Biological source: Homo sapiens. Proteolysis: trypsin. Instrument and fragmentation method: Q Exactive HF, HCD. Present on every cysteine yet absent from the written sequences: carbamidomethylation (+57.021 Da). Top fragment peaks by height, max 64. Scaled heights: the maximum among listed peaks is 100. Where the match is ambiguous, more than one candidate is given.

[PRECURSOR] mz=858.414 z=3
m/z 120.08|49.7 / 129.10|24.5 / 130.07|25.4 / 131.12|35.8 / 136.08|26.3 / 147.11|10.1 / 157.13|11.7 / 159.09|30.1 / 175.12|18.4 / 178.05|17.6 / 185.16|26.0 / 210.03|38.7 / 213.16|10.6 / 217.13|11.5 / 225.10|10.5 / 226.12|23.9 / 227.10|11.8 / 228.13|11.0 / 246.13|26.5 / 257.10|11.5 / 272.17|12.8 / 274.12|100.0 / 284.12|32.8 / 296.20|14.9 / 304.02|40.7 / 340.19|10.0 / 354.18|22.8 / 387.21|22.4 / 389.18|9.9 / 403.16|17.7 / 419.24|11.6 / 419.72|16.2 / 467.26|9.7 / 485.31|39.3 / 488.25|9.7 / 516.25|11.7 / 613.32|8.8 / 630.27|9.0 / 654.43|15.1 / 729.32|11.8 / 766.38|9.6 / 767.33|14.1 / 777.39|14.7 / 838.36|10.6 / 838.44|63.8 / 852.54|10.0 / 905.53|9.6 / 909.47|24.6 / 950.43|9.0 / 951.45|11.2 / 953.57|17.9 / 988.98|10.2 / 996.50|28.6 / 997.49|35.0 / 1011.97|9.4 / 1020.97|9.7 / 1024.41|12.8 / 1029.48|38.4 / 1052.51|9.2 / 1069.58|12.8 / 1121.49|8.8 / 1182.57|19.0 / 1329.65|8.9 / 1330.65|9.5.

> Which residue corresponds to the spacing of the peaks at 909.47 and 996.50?
The peaks are 87.03 apart, matching serine (S) with residue mass 87.03.

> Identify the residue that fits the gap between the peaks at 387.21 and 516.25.
For a gap of 129.04, the match is glutamate (E), with residue mass 129.04.

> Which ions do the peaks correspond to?
120.08	imm. F
159.09	imm. W
175.12	y1
246.13	a2
272.17	y2
274.12	b2
340.19	LEP internal
354.18	PQQ internal
387.21	b3
389.18	QLM(ox) internal
403.16	CLE internal
419.24	y3
419.72	y7 2+
467.26	PQQL internal
488.25	a4
516.25	b4
613.32	y5
729.32	PQQLM(ox)D internal
838.44	y7
909.47	y8
996.50	y9
997.49	y17-CH4SO 2+
1020.97	y17-NH3 2+
1029.48	y17 2+
1182.57	y10
1329.65	y11
1330.65	y11 isotope

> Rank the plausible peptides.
{"LCLEPQQLM(ox)DFWSAPQGHFPR": "90%"}

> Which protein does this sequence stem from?
NACHT, LRR and PYD domains-containing protein 13 (NLRP13, Q86W25), residues 34 to 54.

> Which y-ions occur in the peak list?
y1, y2, y3, y5, y7, y8, y9, y10, y11 and y17.

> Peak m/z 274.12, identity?
The peak at m/z 274.12 is the ion b2, which here means the first 2 residues (LC), charge 1+.

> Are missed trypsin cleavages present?
Zero missed sites.